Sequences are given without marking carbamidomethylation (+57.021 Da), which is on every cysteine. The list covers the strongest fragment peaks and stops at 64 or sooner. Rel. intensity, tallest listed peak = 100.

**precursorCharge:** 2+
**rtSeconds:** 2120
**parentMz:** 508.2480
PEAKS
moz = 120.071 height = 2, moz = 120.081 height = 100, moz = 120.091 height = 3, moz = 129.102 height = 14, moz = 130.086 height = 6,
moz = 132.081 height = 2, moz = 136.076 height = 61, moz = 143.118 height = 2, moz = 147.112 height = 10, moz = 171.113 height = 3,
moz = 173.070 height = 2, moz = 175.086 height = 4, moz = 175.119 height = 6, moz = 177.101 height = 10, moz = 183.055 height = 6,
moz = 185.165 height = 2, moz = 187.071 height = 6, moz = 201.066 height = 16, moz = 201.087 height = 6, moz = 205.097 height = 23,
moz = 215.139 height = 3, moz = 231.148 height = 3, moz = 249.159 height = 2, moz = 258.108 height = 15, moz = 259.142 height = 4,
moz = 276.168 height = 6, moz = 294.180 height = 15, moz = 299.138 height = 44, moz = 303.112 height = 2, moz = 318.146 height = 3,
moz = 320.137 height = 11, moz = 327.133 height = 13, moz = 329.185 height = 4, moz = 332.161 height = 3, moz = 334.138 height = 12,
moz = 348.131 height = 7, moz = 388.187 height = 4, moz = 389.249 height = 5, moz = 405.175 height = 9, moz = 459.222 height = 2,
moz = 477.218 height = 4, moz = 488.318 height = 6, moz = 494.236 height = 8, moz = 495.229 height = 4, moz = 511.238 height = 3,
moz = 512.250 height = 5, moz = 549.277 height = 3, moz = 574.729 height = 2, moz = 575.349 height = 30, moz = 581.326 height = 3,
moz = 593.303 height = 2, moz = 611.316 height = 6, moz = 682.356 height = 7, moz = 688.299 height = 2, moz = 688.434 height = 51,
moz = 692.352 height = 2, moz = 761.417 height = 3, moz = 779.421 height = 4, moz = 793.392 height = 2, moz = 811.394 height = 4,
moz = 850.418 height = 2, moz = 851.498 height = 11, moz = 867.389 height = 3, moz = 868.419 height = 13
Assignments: 120.081 Imm-F, 129.102 y1-H2O, 130.086 y1-NH3, 147.112 y1, 177.101 a2, 205.097 b2, 258.108 GEA internal, 276.168 y2-H2O, 294.180 y2, 334.138 b3, 405.175 b4, 494.236 y3-H2O, 495.229 y3-NH3, 512.250 y3, 593.303 y4-H2O, 611.316 y4, 682.356 y5, 793.392 y6-H2O, 811.394 y6, 868.419 y7
Candidate: FGEAVW[+31.9898]FK
Estimated probability: 0.90
Lower-ranked matches: -
Molecular formula: C50H66N10O13
Calculated monoisotopic mass: 1014.4811 Da
Intensity explained: 43%
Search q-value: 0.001
Measured neutral mass: 1014.481 Da
Order not shown by the fragments: none

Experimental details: Source species: Arabidopsis thaliana. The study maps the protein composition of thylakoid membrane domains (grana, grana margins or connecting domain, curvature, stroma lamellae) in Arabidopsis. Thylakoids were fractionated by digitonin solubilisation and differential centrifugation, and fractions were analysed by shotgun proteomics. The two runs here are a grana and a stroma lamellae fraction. Conditions of this sample: strain: Col-0; genotype: wild type; material: thylakoid grana fraction. Protein cleavage by trypsin. Peptides were fragmented with HCD and the spectra were recorded on Q Exactive.